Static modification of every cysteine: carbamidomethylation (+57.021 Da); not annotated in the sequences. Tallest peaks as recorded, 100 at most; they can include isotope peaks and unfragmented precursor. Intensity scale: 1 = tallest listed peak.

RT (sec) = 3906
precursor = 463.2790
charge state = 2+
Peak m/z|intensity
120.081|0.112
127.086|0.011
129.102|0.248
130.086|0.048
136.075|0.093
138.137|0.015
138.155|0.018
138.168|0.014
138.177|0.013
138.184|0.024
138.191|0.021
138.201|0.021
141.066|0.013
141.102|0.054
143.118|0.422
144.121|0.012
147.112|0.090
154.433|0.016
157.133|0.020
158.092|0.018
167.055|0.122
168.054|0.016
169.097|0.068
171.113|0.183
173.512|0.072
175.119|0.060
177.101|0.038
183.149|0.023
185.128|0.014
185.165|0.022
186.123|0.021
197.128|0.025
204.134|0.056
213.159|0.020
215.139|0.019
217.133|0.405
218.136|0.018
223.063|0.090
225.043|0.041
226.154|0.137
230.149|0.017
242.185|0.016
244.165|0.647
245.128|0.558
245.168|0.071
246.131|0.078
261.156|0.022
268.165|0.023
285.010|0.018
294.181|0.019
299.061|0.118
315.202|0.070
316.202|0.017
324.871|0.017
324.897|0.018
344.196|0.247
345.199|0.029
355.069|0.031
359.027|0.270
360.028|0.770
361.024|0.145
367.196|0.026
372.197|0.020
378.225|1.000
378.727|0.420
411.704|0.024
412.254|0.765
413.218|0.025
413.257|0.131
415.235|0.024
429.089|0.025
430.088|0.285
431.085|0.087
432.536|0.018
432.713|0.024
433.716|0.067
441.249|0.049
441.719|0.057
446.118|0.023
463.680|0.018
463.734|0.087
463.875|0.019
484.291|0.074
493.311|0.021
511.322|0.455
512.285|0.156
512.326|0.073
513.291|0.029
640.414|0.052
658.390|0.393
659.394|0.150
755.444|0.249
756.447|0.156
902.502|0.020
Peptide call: VAPFVPAPK (confidence 99%)
PTMs: none; Molecular formula: C46H72N10O10; Calculated monoisotopic mass: 924.5433 Da; Share of listed intensity explained: 69%; Cleavages seen: 7 of 8; Neutral mass: 924.543 Da; Order not fixed by the main ion series: V1-A2
Peak assignments: 378.225 = y7(2+), 412.254 = y4, 244.165 = y2, 245.128 = PF internal, 511.322 = y5, 143.118 = a2, 378.727 = y7(2+) 13C, 217.133 = PF-28 internal, 658.390 = y6, 755.444 = y7, 129.102 = y1-18, 344.196 = PFV internal, 171.113 = b2, 756.447 = y7 13C, 512.285 = PFVPA internal, 659.394 = y6 13C, 226.154 = y2-18, 413.257 = y4 13C, 120.081 = imm. F, 147.112 = y1, 246.131 = PF internal 13C, 512.326 = y5 13C, 245.168 = y2 13C, 315.202 = y3, 169.097 = AP internal, 141.102 = AP-28 internal, 441.249 = PFVP internal, 130.086 = y1-17, 345.199 = PFV internal 13C, 513.291 = PFVPA internal 13C, 197.128 = VP internal, 415.235 = b4, 268.165 = b3, 218.136 = PF-28 internal 13C, 316.202 = y3 13C, 144.121 = a2 13C

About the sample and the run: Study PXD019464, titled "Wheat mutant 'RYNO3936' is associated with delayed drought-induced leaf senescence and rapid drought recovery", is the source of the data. This one is from Triticum aestivum. Leaf TCA/acetone protein extraction, reduction, MMTS alkylation, trypsin digestion, C18 stage-tip cleanup, iTRAQ labelling, LC-MS/MS on Orbitrap Fusion. The sample: material: leaf. The digest was prepared with trypsin. Mass spectrometer used: Orbitrap Fusion.